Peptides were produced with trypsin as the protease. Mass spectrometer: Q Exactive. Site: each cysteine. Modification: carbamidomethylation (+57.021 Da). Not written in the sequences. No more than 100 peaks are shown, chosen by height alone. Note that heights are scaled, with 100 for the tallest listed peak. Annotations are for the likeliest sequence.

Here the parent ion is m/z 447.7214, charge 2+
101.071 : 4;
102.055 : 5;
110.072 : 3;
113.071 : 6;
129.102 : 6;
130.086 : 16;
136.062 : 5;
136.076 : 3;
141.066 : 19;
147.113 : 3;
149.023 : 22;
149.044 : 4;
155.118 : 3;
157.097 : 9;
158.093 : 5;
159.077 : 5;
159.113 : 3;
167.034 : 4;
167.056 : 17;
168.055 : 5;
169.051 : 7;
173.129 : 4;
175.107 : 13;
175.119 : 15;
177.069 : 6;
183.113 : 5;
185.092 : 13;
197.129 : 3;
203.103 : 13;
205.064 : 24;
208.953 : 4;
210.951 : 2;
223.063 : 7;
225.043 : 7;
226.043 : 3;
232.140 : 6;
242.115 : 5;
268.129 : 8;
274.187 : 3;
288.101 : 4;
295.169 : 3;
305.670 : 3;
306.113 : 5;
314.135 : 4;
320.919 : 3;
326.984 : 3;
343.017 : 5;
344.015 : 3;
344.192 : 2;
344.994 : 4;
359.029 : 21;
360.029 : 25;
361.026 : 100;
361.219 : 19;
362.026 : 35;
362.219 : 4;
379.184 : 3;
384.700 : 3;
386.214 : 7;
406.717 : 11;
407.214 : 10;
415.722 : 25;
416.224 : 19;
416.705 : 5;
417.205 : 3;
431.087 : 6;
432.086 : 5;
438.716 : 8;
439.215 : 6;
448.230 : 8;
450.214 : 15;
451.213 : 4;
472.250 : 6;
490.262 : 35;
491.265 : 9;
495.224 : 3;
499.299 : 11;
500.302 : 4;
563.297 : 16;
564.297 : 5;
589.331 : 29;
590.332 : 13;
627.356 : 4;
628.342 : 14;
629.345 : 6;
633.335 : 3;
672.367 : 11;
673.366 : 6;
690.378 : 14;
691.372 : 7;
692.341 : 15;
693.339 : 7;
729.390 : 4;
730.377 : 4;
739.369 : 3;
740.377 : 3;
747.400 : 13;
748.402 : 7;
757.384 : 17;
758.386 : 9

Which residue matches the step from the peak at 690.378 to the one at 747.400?
The separation is 57.022, consistent with glycine (G) at residue mass 57.021.

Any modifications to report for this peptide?
Yes, it is modified: oxidation on M1.

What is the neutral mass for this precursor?
893.428 Da, found by subtracting 1.00728 from the m/z and multiplying the difference by 2.

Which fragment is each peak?
y1 (175.119), y2 (274.187), y3 (361.219), y4 (490.262), y5 (589.331), y5++ (295.169), y6 (690.378), y7 (747.400), b2 (205.064), b3 (306.113), y1-NH3 (158.093), y3-NH3 (344.192), y4-H2O (472.250), y6-H2O (672.367), y7-H2O (729.390), y7-NH3 (730.377), b2-CH4SO (141.066), b3-CH4SO (242.115), b3-H2O (288.101), a2 (177.069), p-CH4SO++ (415.722), p-H2O++ (438.716), imm. E (102.055), y3 iso1 (362.219), p-CH4SO++ iso1 (416.224), p-H2O++ iso1 (439.215), y4 iso1 (491.265), y5 iso1 (590.332), y6-H2O iso1 (673.366), y7 iso1 (748.402)

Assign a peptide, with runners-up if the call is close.
M(ox)GTVESVR, confident

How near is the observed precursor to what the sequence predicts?
Error +0.6 ppm vs. calculated m/z 447.7211.